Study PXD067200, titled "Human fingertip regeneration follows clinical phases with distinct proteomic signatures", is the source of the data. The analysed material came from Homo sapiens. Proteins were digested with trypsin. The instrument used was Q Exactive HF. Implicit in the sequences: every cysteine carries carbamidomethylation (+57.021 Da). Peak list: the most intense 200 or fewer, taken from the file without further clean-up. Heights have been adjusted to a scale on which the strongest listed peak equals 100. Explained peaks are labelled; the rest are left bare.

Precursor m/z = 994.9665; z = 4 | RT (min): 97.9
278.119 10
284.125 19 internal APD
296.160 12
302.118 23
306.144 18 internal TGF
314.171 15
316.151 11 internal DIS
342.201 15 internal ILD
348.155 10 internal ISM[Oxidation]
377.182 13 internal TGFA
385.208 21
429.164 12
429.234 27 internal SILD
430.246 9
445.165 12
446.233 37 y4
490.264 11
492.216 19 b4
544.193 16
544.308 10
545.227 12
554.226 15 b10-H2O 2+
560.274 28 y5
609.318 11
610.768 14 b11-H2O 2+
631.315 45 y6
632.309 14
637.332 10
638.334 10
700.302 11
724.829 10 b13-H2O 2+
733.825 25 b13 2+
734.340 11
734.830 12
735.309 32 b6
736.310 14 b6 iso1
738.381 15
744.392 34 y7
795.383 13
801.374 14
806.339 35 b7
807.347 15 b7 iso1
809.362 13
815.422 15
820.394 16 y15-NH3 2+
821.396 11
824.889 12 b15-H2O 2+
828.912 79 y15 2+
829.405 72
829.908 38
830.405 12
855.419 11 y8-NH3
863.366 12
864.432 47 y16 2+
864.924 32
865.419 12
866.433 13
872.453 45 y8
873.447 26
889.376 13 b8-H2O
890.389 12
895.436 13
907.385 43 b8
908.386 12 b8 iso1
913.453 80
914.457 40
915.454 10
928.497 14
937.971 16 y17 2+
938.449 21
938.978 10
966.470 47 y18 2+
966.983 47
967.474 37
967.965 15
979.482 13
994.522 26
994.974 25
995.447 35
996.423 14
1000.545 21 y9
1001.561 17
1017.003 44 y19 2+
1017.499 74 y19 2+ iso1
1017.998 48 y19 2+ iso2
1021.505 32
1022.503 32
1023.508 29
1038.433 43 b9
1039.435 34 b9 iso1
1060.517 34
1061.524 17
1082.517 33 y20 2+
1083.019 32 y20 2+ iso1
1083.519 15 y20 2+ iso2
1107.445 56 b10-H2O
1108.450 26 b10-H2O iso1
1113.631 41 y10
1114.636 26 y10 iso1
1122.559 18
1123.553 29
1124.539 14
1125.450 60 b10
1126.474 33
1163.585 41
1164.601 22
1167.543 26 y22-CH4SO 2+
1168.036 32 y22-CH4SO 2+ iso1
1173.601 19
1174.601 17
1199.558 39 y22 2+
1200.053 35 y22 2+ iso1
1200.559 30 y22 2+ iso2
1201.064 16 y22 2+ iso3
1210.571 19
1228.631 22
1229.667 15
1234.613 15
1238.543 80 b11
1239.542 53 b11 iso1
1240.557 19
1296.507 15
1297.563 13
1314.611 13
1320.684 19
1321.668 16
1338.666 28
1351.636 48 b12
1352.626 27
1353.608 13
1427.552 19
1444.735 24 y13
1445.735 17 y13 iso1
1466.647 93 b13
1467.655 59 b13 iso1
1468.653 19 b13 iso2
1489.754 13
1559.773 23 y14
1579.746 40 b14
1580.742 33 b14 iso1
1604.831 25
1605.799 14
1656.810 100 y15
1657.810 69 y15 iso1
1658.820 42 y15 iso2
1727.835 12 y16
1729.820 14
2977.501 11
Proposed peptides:
  YRGDQDATMSILDISM[Oxidation]MTGFAPDTDDLKQLANGVDR, fair
  YRGDQDATMSILDISMM[Oxidation]TGFAPDTDDLKQLANGVDR, speculative
These differ only in where the modification sits.
Source protein: Complement C3 (C3, P01024)
Precursor neutral mass: 3975.837 Da